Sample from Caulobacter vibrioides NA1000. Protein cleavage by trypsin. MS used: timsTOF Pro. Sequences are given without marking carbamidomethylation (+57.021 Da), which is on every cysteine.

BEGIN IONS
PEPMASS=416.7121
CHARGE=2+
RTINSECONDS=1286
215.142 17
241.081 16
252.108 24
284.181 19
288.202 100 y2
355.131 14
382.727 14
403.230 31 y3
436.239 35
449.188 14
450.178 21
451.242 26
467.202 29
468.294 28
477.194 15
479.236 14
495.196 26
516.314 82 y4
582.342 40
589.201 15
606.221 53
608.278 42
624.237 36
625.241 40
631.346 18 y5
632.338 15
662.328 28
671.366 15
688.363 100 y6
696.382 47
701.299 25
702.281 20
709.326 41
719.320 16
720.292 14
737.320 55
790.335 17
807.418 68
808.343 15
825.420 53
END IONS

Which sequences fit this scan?
#1 GSGDLDIR, 99%